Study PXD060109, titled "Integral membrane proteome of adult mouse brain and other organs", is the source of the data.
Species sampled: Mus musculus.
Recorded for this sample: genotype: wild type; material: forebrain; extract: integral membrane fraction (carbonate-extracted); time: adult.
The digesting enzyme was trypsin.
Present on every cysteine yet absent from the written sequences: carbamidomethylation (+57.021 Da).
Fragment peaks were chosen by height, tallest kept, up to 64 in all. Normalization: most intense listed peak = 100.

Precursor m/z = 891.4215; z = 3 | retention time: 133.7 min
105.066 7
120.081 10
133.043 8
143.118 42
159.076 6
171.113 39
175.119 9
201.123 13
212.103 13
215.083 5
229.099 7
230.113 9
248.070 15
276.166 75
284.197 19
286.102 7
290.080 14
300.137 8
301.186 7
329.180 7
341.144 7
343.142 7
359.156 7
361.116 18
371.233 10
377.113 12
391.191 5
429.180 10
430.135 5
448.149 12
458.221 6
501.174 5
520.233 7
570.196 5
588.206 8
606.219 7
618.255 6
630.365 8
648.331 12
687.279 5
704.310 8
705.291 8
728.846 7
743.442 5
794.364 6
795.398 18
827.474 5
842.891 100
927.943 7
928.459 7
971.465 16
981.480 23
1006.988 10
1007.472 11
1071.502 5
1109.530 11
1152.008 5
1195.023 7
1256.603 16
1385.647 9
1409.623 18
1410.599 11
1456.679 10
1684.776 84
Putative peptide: GILSCEASAVPMAEFQWFKEDTR (99%)
Elemental formula: C118H178N30O37S2; Calculated monoisotopic mass: 2671.2411 Da; Precursor mass error: +0.6 ppm; Explained intensity: 81%; Protein: Opioid binding protein/cell adhesion molecule-like (Opcml, G5E8G3); Location: 240-262
Ions assigned:
105.066 7 unassigned
120.081 10 imm(F)
133.043 8 imm(C(cam))
143.118 42 a2
159.076 6 internal AS
171.113 39 b2
175.119 9 y1
201.123 13 internal LS
212.103 13 internal ASA-H2O
215.083 5 unassigned
229.099 7 internal PM
230.113 9 internal ASA
248.070 15 internal SC
276.166 75 y2
284.197 19 b3
286.102 7 unassigned
290.080 14 internal CE
300.137 8 internal PMA
301.186 7 unassigned
329.180 7 internal ASAV
341.144 7 unassigned
343.142 7 unassigned
359.156 7 internal EASA
361.116 18 internal CEA
371.233 10 b4
377.113 12 internal SCE
391.191 5 y3
429.180 10 internal PMAE
430.135 5 unassigned
448.149 12 internal SCEA
458.221 6 unassigned
501.174 5 unassigned
520.233 7 y4
570.196 5 unassigned
588.206 8 unassigned
606.219 7 unassigned
618.255 6 unassigned
630.365 8 unassigned
648.331 12 y5
687.279 5 unassigned
704.310 8 internal PMAEFQ
705.291 8 unassigned
728.846 7 y11²⁺
743.442 5 unassigned
794.364 6 y12²⁺
795.398 18 y6
827.474 5 unassigned
842.891 100 y13²⁺
927.943 7 y15²⁺
928.459 7 unassigned
971.465 16 y16²⁺
981.480 23 y7
1006.988 10 y17²⁺
1007.472 11 unassigned
1071.502 5 y18²⁺
1109.530 11 y8
1152.008 5 unassigned
1195.023 7 y20²⁺
1256.603 16 y9
1385.647 9 y10
1409.623 18 unassigned
1410.599 11 unassigned
1456.679 10 y11
1684.776 84 y13